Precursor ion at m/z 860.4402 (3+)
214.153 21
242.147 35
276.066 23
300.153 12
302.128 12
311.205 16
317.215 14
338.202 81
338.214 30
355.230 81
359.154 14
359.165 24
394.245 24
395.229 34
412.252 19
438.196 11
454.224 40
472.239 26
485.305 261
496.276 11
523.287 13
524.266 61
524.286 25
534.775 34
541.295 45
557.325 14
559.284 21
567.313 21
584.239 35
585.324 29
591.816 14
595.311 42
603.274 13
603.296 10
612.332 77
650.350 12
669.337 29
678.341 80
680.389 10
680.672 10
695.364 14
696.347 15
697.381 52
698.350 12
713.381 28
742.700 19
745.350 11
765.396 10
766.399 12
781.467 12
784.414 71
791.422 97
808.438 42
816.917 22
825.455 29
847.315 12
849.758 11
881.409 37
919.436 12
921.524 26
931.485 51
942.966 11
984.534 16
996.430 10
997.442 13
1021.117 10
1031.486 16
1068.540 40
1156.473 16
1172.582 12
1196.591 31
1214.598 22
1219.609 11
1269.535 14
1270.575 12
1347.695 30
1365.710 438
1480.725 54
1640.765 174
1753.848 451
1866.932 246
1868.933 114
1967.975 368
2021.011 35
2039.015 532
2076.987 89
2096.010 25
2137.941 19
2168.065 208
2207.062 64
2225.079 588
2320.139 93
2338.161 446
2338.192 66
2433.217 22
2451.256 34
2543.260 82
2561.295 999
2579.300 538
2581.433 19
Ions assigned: 214.15 a2 | 242.15 b2 | 276.07 int C[Carbamidomethyl]D | 300.15 int LGE | 317.22 y3 | 338.20 b3-17 | 355.23 b3 | 359.15 int GEAT | 394.25 b4-18 | 395.23 b4-17 | 412.25 b4 | 438.20 int PDPAG | 485.31 y5 | 523.29 b5-18 | 524.27 b5-17 | 534.78 y10^2 | 541.30 b5 | 595.31 b6-17 | 612.33 b6 | 695.36 b7-18 | 696.35 b7-17 | 697.38 y7 | 713.38 b7 | 766.40 y8-18 | 784.41 y8 | 921.52 b9-18 | 931.49 y9 | 1068.54 y10 | 1196.59 b11-18 | 1214.60 b11 | 1347.70 y13-18 | 1365.71 y13 | 1480.73 y14 | 1640.77 y15 | 1753.85 y16 | 1866.93 y17 | 1967.98 y18 | 2021.01 y19-18 | 2039.02 y19 | 2076.99 b19-18 | 2168.07 y20 | 2207.06 y21-18 | 2225.08 y21 | 2320.14 b22 | 2338.16 y22 | 2433.22 b23 | 2451.26 y23 | 2579.30 prec
Sequences that fit:
1. QLLGEATIIC[Carbamidomethyl]DPSLHFSPDPAGIK [secure, 99%]
Modified residues: carbamidomethylation on C10
Formula: C115H183N29O36S
Calculated monoisotopic mass: 2578.3101 Da
Share of listed intensity explained: 71%
Backbone bonds with an ion: 19 of 23

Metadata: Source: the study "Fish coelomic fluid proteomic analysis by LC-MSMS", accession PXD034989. The peptides result from digestion with trypsin. Analysis was carried out on timsTOF Pro.